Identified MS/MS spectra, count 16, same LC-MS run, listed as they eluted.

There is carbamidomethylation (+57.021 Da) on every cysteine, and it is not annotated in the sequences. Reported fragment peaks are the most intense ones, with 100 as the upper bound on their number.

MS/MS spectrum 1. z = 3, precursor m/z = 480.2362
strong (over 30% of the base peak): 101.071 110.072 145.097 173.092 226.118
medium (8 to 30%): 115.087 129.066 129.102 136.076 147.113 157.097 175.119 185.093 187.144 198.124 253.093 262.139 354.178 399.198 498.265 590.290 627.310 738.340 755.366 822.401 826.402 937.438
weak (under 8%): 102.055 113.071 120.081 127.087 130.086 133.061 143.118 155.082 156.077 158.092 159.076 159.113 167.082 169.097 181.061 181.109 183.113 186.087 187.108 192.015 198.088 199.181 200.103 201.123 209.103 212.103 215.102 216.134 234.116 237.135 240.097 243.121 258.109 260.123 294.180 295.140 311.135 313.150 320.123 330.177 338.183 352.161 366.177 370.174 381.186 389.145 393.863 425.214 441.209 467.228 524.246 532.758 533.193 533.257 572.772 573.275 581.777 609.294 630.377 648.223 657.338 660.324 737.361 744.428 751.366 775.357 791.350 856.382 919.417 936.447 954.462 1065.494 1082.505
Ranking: {"TASPQQAQEVHDK": "firm, 99%"}
Chemical formula: C59H95N19O23 | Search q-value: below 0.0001 | Neutral mass: 1437.687 Da
Assignments: 101.071 = imm Q, 102.055 = imm E, 110.072 = imm H, 129.102 = y(1)-H2O, 130.086 = y(1)-NH3, 145.097 = a(2), 147.113 = y(1), 155.082 = b(2)-H2O, 157.097 = SP-CO internal, 159.076 = AS internal, 167.082 = SP-H2O internal, 173.092 = b(2), 185.093 = SP internal, 198.124 = PQ-CO internal, 200.103 = y(3)^2, 226.118 = PQ internal, 237.135 = VH internal, 240.097 = QE-H2O internal, 253.093 = HD internal, 258.109 = QE internal, 260.123 = b(3), 262.139 = y(2), 295.140 = SPQ-H2O internal, 313.150 = SPQ internal, 352.161 = VHD internal, 354.178 = PQQ internal, 366.177 = EVH internal, 381.186 = y(3)-H2O, 393.863 = y(10)^3, 399.198 = y(3), 425.214 = PQQA internal, 441.209 = SPQQ internal, 467.228 = b(5)-H2O, 498.265 = y(4), 532.758 = y(9)-H2O^2, 533.257 = y(9)-H2O^2 13C, 581.777 = y(10)-NH3^2, 590.290 = y(10)^2, 609.294 = y(5)-H2O, 627.310 = y(5), 660.324 = y(12)-H2O^2, 737.361 = y(6)-H2O, 738.340 = y(6)-NH3, 755.366 = y(6), 826.402 = y(7), 936.447 = y(8)-H2O, 937.438 = y(8)-NH3, 954.462 = y(8), 1065.494 = y(9)-NH3

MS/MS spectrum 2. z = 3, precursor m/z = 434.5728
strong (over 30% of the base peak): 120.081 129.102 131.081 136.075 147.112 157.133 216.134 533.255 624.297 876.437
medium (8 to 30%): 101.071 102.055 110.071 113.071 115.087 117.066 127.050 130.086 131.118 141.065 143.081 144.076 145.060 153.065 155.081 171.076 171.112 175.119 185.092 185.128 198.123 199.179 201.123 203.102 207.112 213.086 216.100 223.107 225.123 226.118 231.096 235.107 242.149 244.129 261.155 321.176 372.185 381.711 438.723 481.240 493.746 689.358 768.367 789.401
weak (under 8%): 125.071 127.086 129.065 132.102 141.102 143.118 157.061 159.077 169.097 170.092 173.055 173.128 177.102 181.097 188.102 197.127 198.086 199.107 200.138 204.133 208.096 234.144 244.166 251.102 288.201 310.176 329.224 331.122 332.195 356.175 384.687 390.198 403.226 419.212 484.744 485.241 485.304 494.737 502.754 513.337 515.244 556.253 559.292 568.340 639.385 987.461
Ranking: {"ALLQSGAKPDSSK": "firm, 99%"}
Chemical formula: C55H96N16O20 | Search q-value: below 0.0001 | Neutral mass: 1300.697 Da
Assignments: 101.071 = imm Q, 129.102 = y(1)-H2O, 130.086 = y(1)-NH3, 147.112 = y(1), 157.133 = a(2), 185.128 = b(2), 216.134 = y(2)-H2O, 234.144 = y(2), 321.176 = y(3), 438.723 = y(9)^2, 493.746 = y(10)-H2O^2, 502.754 = y(10)^2, 515.244 = y(5)-H2O, 533.255 = y(5), 559.292 = y(11)^2, 789.401 = y(8), 876.437 = y(9)

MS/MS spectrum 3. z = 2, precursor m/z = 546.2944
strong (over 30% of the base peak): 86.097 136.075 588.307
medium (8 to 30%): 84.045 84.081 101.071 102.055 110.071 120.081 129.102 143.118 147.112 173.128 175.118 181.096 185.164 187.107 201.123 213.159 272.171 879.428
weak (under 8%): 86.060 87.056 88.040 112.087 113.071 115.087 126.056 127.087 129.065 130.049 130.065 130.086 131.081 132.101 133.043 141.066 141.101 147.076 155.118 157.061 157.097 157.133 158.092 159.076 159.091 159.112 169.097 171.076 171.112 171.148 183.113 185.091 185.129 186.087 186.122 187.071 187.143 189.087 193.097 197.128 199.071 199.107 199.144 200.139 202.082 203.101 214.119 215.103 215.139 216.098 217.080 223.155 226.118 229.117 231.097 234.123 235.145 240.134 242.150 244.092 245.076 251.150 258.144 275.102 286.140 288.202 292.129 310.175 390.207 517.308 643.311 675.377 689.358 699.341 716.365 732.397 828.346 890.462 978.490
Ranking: {"IVYQPTTGGR": "firm, 99%"}
Chemical formula: C48H78N14O15 | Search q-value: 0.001 | Neutral mass: 1090.574 Da
Assignments: 84.045 = imm Q-NH3, 86.097 = imm L/I, 101.071 = imm Q, 112.087 = imm R-NH3, 136.075 = imm Y, 158.092 = y(1)-NH3, 175.118 = y(1), 185.164 = a(2), 213.159 = b(2), 216.098 = TGG internal, 286.140 = y(6)-NH3^2, 390.207 = y(4), 588.307 = y(6), 699.341 = y(7)-NH3, 716.365 = y(7), 879.428 = y(8), 978.490 = y(9)

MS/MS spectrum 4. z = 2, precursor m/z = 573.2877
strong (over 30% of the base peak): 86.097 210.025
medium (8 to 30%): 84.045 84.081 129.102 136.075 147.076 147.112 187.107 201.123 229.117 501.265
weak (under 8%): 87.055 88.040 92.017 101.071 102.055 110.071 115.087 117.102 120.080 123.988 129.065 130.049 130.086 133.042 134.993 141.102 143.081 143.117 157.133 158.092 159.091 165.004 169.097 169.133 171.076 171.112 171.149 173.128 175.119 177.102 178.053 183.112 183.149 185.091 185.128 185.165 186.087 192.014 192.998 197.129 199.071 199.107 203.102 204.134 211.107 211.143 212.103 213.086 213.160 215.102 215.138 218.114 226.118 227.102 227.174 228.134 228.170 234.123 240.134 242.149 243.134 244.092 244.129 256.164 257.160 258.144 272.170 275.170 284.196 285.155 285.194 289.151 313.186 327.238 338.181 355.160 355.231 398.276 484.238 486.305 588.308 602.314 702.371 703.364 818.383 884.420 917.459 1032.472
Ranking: {"LDVDTTPEQK": "firm, 99%"}
Chemical formula: C48H80N12O20 | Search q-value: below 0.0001 | Neutral mass: 1144.561 Da
Assignments: 84.045 = imm E-H2O, 84.081 = imm K-NH3, 86.097 = imm L/I, 88.040 = imm D, 101.071 = imm Q, 102.055 = imm E, 129.102 = y(1)-H2O, 130.086 = y(1)-NH3, 147.112 = y(1), 201.123 = a(2), 211.107 = b(2)-H2O, 229.117 = b(2), 257.160 = y(2)-H2O, 258.144 = y(2)-NH3, 275.170 = y(2), 355.160 = PEQ internal, 484.238 = y(4)-NH3, 501.265 = y(4), 602.314 = y(5), 703.364 = y(6), 818.383 = y(7), 917.459 = y(8), 1032.472 = y(9)

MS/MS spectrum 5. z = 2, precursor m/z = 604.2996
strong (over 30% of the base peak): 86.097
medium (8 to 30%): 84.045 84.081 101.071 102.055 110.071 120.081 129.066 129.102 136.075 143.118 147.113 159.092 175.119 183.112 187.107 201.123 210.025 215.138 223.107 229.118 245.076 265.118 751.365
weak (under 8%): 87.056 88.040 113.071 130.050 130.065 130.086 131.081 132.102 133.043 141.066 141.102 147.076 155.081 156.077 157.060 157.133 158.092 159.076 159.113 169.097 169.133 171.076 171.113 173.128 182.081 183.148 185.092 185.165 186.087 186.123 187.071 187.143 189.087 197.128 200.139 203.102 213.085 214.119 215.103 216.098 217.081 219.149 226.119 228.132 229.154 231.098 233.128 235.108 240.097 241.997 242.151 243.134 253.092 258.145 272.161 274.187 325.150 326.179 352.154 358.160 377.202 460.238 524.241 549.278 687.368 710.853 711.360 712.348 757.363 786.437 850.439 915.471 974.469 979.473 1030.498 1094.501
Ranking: {"IDEVNIM(+15.99)TEK": "firm, 99%"}
Chemical formula: C50H86N12O20S | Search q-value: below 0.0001 | Neutral mass: 1206.585 Da
Assignments: 84.045 = imm E-H2O, 84.081 = imm K-NH3, 86.097 = imm L/I, 87.056 = imm N, 88.040 = imm D, 102.055 = imm E, 129.102 = y(1)-H2O, 130.086 = y(1)-NH3, 147.113 = y(1), 201.123 = a(2), 229.118 = b(2), 258.145 = y(2)-H2O, 358.160 = b(3), 377.202 = y(3), 460.238 = y(4)-CH4SO, 524.241 = y(4), 687.368 = y(6)-CH4SO, 751.365 = y(6), 786.437 = y(7)-CH4SO, 850.439 = y(7), 915.471 = y(8)-CH4SO, 979.473 = y(8), 1030.498 = y(9)-CH4SO, 1094.501 = y(9)

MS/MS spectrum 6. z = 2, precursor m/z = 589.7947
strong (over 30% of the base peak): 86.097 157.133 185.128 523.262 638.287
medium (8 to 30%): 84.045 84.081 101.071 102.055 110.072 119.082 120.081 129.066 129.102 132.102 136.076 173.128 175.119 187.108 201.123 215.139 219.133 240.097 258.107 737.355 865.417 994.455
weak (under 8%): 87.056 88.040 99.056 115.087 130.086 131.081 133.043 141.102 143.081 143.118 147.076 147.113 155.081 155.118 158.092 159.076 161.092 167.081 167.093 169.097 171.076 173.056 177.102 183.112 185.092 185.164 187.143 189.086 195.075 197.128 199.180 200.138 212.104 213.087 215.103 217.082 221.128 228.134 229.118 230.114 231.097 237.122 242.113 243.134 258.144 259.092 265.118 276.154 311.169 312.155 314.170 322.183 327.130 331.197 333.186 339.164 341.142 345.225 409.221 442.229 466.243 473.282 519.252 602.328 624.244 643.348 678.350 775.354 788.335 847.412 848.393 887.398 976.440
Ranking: {"ALEQVDGGSFR": "firm, 99%"}
Chemical formula: C50H79N15O18 | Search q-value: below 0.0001 | Neutral mass: 1177.575 Da
Assignments: 84.045 = imm E-H2O, 86.097 = imm L/I, 88.040 = imm D, 101.071 = imm Q, 102.055 = imm E, 120.081 = imm F, 157.133 = a(2), 158.092 = y(1)-NH3, 173.056 = DG internal, 175.119 = y(1), 185.128 = b(2), 187.108 = VD-CO internal, 200.138 = QV-CO internal, 215.103 = VD internal, 215.139 = LE-CO internal, 228.134 = QV internal, 230.114 = EQ-CO internal, 240.097 = EQ-H2O internal, 243.134 = LE internal, 258.107 = EQ internal, 314.170 = b(3), 322.183 = y(2), 409.221 = y(3), 442.229 = b(4), 466.243 = y(4), 523.262 = y(5), 638.287 = y(6), 737.355 = y(7), 847.412 = y(8)-H2O, 848.393 = y(8)-NH3, 865.417 = y(8), 976.440 = y(9)-H2O, 994.455 = y(9)

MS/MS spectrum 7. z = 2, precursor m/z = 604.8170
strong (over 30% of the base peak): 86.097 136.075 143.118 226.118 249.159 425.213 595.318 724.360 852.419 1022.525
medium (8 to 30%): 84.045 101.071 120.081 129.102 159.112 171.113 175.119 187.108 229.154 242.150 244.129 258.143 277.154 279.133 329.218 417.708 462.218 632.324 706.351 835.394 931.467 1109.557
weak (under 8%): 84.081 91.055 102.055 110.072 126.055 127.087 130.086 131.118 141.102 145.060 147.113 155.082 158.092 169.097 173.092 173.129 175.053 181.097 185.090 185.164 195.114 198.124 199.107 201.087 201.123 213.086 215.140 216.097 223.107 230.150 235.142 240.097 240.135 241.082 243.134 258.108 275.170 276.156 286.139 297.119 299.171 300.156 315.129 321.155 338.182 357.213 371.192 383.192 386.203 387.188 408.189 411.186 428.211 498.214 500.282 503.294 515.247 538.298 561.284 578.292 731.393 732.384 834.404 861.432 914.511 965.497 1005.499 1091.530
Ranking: {"VSGLQEGISYR": "firm, 99%"}
Chemical formula: C52H85N15O18 | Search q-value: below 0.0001 | Neutral mass: 1207.619 Da
Assignments: 84.045 = imm E-H2O, 86.097 = imm L/I, 101.071 = imm Q, 102.055 = imm E, 136.075 = imm Y, 143.118 = GL-CO internal, 145.060 = SG internal, 158.092 = y(1)-NH3, 159.112 = a(2), 169.097 = b(2)-H2O, 171.113 = GL internal, 173.129 = IS-CO internal, 175.119 = y(1), 187.108 = b(2), 201.123 = IS internal, 226.118 = b(3)-H2O, 240.097 = QE-H2O internal, 240.135 = SGL-H2O internal, 242.150 = LQ internal, 244.129 = b(3), 258.108 = QE internal, 258.143 = SGL internal, 297.119 = QEG-H2O internal, 299.171 = GLQ internal, 300.156 = EGI internal, 315.129 = QEG internal, 321.155 = y(2)-NH3, 329.218 = a(4), 338.182 = y(2), 357.213 = b(4), 371.192 = LQE internal, 386.203 = SGLQ internal, 387.188 = EGIS internal, 408.189 = y(3)-NH3, 417.708 = y(7)-H2O^2, 425.213 = y(3), 428.211 = GLQE internal, 538.298 = y(4), 578.292 = y(5)-NH3, 595.318 = y(5), 706.351 = y(6)-H2O, 724.360 = y(6), 834.404 = y(7)-H2O, 835.394 = y(7)-NH3, 852.419 = y(7), 965.497 = y(8), 1005.499 = y(9)-NH3, 1022.525 = y(9), 1109.557 = y(10)

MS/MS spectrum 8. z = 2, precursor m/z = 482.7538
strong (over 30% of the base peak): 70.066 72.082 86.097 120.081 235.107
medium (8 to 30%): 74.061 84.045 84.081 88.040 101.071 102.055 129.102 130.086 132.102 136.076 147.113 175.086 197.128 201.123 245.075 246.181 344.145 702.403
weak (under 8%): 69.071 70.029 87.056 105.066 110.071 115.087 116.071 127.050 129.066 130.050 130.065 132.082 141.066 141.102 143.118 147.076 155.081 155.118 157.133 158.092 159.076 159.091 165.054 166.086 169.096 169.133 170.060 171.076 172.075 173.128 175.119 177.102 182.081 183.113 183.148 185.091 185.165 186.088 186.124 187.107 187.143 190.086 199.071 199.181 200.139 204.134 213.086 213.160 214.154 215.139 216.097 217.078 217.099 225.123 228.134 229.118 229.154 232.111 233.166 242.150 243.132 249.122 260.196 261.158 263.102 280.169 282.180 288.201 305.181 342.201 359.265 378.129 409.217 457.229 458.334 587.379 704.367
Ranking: {"DFDEVLVK": "firm, 99%"}
Chemical formula: C44H69N9O15 | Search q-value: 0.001 | Neutral mass: 963.493 Da
Assignments: 72.082 = imm V, 84.045 = imm E-H2O, 84.081 = imm K-NH3, 86.097 = imm L/I, 88.040 = a(1), 102.055 = imm E, 120.081 = imm F, 129.102 = y(1)-H2O, 130.086 = y(1)-NH3, 147.113 = y(1), 185.165 = VL-CO internal, 201.123 = EV-CO internal, 213.160 = VL internal, 229.118 = EV internal, 229.154 = y(2)-NH3, 235.107 = a(2), 245.075 = DE internal, 246.181 = y(2), 263.102 = b(2), 342.201 = EVL internal, 344.145 = DEV internal, 359.265 = y(3), 378.129 = b(3), 457.229 = DEVL internal, 458.334 = y(4), 587.379 = y(5), 702.403 = y(6)

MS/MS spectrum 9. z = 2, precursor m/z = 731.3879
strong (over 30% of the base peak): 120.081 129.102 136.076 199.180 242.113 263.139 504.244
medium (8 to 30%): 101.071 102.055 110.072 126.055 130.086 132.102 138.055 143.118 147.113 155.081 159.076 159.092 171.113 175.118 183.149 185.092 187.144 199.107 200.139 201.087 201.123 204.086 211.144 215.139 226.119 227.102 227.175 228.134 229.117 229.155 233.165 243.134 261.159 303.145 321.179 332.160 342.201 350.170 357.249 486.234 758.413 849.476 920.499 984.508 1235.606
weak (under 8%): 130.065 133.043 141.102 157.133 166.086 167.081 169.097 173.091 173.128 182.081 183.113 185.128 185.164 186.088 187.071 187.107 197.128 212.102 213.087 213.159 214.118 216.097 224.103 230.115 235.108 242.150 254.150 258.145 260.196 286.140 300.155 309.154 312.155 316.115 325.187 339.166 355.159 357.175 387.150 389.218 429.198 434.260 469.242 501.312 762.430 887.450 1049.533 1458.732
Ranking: {"LLDAEASGSLAISSK": "good, 90%"}
Chemical formula: C62H108N16O24 | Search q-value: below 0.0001 | Neutral mass: 1460.761 Da
Assignments: 102.055 = imm E, 129.102 = y(1)-H2O, 130.086 = y(1)-NH3, 147.113 = y(1), 199.180 = a(2), 227.175 = b(2), 321.179 = y(3), 342.201 = b(3), 434.260 = y(4), 762.430 = y(8), 849.476 = y(9), 920.499 = y(10), 1049.533 = y(11), 1235.606 = y(13)

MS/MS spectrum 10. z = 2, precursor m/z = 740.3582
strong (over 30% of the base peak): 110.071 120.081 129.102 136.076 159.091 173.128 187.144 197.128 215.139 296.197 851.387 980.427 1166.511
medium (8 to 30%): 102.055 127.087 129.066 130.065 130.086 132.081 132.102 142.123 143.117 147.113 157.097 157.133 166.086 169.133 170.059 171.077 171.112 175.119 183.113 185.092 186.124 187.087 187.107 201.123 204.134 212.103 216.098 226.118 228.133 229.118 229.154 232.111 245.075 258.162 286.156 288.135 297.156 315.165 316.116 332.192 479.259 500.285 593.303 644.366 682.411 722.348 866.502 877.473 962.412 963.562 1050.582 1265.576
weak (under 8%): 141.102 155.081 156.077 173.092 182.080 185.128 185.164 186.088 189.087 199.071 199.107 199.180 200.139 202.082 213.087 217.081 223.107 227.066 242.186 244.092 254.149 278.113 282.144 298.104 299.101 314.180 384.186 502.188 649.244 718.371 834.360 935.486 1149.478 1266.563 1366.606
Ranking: {"ITVWEEENFQGK": "firm, 99%"}
Chemical formula: C67H98N16O22 | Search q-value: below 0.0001 | Neutral mass: 1478.702 Da
Assignments: 102.055 = imm E, 120.081 = imm F, 129.102 = y(1)-H2O, 130.086 = y(1)-NH3, 147.113 = y(1), 159.091 = imm W, 173.128 = TV-CO internal, 183.113 = TV-H2O internal, 186.088 = QG internal, 186.124 = y(2)-H2O, 187.107 = y(2)-NH3, 187.144 = a(2), 197.128 = b(2)-H2O, 201.123 = TV internal, 204.134 = y(2), 215.139 = b(2), 216.098 = EN-CO internal, 244.092 = EN internal, 258.162 = VW-CO internal, 286.156 = VW internal, 296.197 = b(3)-H2O, 314.180 = y(3)-H2O, 315.165 = y(3)-NH3, 332.192 = y(3), 479.259 = y(4), 500.285 = b(4), 593.303 = y(5), 722.348 = y(6), 834.360 = y(7)-NH3, 851.387 = y(7), 962.412 = y(8)-H2O, 980.427 = y(8), 1149.478 = y(9)-NH3, 1166.511 = y(9), 1265.576 = y(10)

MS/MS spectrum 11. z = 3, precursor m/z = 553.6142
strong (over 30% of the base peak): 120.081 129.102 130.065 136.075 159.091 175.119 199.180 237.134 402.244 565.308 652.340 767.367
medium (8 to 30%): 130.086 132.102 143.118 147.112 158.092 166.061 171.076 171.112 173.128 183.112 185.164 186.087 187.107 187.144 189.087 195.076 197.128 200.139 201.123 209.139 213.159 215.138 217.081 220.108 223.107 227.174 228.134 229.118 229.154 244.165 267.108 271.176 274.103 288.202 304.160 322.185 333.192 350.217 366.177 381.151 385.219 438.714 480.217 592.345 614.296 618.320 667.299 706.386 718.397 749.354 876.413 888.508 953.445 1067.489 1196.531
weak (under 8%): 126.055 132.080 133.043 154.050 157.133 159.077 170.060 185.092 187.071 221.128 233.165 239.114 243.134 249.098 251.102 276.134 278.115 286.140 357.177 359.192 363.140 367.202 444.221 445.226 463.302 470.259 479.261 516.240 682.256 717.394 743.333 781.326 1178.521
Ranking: {"IIVHENWDSYNIR": "firm, 99%"}
Chemical formula: C75H111N21O22 | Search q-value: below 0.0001 | Neutral mass: 1657.821 Da
Assignments: 136.075 = imm Y, 158.092 = y(1)-NH3, 159.091 = imm W, 175.119 = y(1), 199.180 = a(2), 227.174 = b(2), 271.176 = y(2)-NH3, 288.202 = y(2), 350.217 = IVH internal, 363.140 = HEN-H2O internal, 366.177 = VHE internal, 381.151 = HEN internal, 385.219 = y(3)-NH3, 402.244 = y(3), 463.302 = b(4), 479.261 = IVHE internal, 480.217 = VHEN internal, 565.308 = y(4), 592.345 = b(5), 652.340 = y(5), 667.299 = y(10)^2, 706.386 = b(6), 749.354 = y(6)-H2O, 767.367 = y(6), 953.445 = y(7), 1067.489 = y(8), 1178.521 = y(9)-H2O, 1196.531 = y(9)

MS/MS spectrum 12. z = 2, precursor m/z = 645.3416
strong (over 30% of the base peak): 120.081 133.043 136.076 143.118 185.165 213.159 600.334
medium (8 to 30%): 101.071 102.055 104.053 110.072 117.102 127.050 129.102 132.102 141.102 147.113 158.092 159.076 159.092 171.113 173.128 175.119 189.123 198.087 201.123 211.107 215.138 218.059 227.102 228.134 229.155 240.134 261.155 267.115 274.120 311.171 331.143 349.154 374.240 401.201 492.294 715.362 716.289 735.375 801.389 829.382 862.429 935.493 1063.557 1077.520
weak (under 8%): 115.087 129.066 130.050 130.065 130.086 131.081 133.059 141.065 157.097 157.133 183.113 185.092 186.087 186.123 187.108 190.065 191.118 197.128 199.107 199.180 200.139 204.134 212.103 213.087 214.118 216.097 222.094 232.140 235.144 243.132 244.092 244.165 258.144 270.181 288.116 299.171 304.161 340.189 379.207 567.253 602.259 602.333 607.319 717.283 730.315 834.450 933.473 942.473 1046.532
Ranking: {"VLGSAFDPELGGK": "firm, 99%"}
Chemical formula: C58H92N14O19 | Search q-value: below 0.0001 | Neutral mass: 1288.669 Da
Assignments: 102.055 = imm E, 120.081 = imm F, 129.102 = y(1)-H2O, 130.086 = y(1)-NH3, 147.113 = y(1), 185.165 = a(2), 186.123 = y(2)-H2O, 187.108 = y(2)-NH3, 198.087 = GSA-H2O internal, 204.134 = y(2), 213.159 = b(2), 216.097 = GSA internal, 240.134 = LGS-H2O internal, 258.144 = LGS internal, 261.155 = y(3), 270.181 = b(3), 340.189 = PEL internal, 374.240 = y(4), 600.334 = y(6), 715.362 = y(7), 862.429 = y(8), 933.473 = y(9), 1077.520 = y(11)
Likely interfering peptide: VQQTVQDLFGR/2 at m/z 645.84, with 175.119 = y(1), 228.134 = b(2), 232.140 = y(2), 379.207 = y(3), 492.294 = y(4), 607.319 = y(5), 735.375 = y(6), 834.450 = y(7), 935.493 = y(8), 1063.557 = y(9)

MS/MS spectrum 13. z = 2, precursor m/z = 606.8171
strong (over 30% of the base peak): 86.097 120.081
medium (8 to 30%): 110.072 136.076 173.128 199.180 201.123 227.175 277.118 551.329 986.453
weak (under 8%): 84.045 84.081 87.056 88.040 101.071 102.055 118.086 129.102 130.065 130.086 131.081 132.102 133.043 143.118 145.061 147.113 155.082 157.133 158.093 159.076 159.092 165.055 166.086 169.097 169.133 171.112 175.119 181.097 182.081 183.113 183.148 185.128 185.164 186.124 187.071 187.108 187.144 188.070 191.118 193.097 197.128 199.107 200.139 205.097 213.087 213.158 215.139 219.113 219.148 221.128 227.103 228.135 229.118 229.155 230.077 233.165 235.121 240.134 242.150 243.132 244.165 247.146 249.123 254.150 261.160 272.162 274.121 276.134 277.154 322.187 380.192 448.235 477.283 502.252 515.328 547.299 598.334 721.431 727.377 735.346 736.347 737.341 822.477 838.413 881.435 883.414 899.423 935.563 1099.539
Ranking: {"LLSGDEYIFR": "firm, 99%"}
Chemical formula: C56H85N13O17 | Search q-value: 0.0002 | Neutral mass: 1211.620 Da
Assignments: 84.045 = imm E-H2O, 86.097 = imm L/I, 88.040 = imm D, 102.055 = imm E, 120.081 = imm F, 136.076 = imm Y, 145.061 = SG internal, 158.093 = y(1)-NH3, 173.128 = LS-CO internal, 175.119 = y(1), 183.113 = LS-H2O internal, 199.180 = a(2), 201.123 = LS internal, 227.175 = b(2), 233.165 = IF-CO internal, 261.160 = IF internal, 277.154 = YI internal, 322.187 = y(2), 598.334 = y(4), 727.377 = y(5), 899.423 = y(7), 986.453 = y(8), 1099.539 = y(9)

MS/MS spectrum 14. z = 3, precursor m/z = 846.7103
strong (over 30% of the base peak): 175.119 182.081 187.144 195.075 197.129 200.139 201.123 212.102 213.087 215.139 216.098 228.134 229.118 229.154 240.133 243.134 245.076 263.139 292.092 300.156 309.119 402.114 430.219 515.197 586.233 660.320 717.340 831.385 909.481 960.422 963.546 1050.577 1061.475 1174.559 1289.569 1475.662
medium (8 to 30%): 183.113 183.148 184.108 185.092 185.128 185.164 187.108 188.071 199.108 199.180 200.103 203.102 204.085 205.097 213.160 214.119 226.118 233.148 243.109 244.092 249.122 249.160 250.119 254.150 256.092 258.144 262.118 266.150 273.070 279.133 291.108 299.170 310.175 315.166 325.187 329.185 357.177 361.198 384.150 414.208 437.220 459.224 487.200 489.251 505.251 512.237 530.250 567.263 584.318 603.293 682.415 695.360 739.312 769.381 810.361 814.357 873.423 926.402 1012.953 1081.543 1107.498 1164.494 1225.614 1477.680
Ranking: {"NPNGDEGLEHWDLTENGGNQWR": "good, 90%"}
Chemical formula: C107H152N34O39 | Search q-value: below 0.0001 | Neutral mass: 2537.109 Da
Assignments: 175.119 = y(1), 184.108 = a(2), 195.075 = b(2)-NH3, 212.102 = b(2), 300.156 = EGL internal, 309.119 = b(3)-NH3, 361.198 = y(2), 384.150 = PNGD internal, 489.251 = y(3), 603.293 = y(4), 660.320 = y(5), 717.340 = y(6), 739.312 = b(13)^2, 814.357 = y(7)-NH3, 831.385 = y(7), 960.422 = y(8), 1061.475 = y(9), 1174.559 = y(10), 1289.569 = y(11), 1475.662 = y(12)

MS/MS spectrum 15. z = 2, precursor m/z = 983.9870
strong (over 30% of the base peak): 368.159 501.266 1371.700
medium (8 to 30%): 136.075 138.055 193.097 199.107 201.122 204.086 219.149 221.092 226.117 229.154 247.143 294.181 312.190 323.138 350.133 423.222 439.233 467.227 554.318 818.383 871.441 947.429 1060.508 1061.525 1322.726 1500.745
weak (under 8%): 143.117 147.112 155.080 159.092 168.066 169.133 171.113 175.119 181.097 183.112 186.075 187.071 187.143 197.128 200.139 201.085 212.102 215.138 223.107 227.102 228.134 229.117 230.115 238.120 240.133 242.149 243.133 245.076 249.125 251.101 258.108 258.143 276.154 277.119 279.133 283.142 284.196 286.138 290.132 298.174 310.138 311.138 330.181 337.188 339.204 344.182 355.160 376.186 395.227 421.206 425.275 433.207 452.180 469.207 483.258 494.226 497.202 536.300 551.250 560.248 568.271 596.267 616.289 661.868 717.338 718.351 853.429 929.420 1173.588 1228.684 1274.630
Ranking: {"GYFVEPTIIETTDPQEK": "firm, 99%"}
Chemical formula: C89H135N19O31 | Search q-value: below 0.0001 | Neutral mass: 1965.959 Da
Assignments: 136.075 = imm Y, 147.112 = y(1), 171.113 = PT-CO internal, 181.097 = PT-H2O internal, 187.143 = TI-CO internal, 193.097 = a(2), 197.128 = TI-H2O internal, 199.107 = PT internal, 201.122 = VE-CO internal, 215.138 = TI internal, 219.149 = FV-CO internal, 221.092 = b(2), 226.117 = PQ internal, 227.102 = EP internal, 229.117 = VE internal, 243.133 = IE internal, 247.143 = FV internal, 258.108 = QE internal, 258.143 = y(2)-H2O, 276.154 = y(2), 283.142 = YF-CO internal, 294.181 = PTI-H2O internal, 311.138 = YF internal, 312.190 = PTI internal, 344.182 = IET internal, 355.160 = PQE internal, 368.159 = b(3), 376.186 = FVE internal, 425.275 = PTII internal, 439.233 = a(4), 467.227 = b(4), 483.258 = y(4)-H2O, 501.266 = y(4), 554.318 = PTIIE internal, 568.271 = a(5), 596.267 = b(5), 616.289 = y(5), 717.338 = y(6), 818.383 = y(7), 929.420 = y(8)-H2O, 947.429 = y(8), 1060.508 = y(9), 1173.588 = y(10), 1274.630 = y(11), 1371.700 = y(12), 1500.745 = y(13)

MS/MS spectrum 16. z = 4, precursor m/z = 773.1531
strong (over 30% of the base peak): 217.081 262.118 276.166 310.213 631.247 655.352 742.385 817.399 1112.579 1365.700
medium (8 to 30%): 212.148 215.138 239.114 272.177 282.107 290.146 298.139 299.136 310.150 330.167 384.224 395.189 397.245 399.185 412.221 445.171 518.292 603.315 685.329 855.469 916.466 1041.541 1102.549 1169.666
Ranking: {"NSPLVSELSLFDIAHTPGVAADLSHIETR": "good, 90%"}
Chemical formula: C136H217N37O45 | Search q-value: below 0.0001 | Neutral mass: 3088.583 Da
Assignments: 217.081 = SE internal, 239.114 = HT internal, 276.166 = y(2), 282.107 = b(3)-NH3, 299.136 = b(3), 310.150 = AHT internal, 310.213 = PLV internal, 330.167 = SEL internal, 384.224 = a(4), 395.189 = b(4)-NH3, 397.245 = SPLV internal, 412.221 = b(4), 518.292 = y(4), 655.352 = y(5), 742.385 = y(6), 855.469 = y(7), 1041.541 = y(9), 1112.579 = y(10), 1365.700 = y(13)

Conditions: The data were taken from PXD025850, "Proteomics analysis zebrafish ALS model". Organism of origin: Danio rerio. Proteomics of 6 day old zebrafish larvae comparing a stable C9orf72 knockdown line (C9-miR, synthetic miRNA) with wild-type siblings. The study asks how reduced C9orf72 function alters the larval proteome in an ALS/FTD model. Larvae lysed, TCA/acetone precipitation, urea, DTT reduction, iodoacetamide alkylation, trypsin digestion, C18 ZipTip cleanup; Easy-nLC II nanoLC on C18 column coupled to Q Exactive, data-dependent top17, 140 min gradient. Conditions of this sample: material: whole larvae; time: 6 days post fertilization. Protein digestion was performed with trypsin. Spectra from Q Exactive.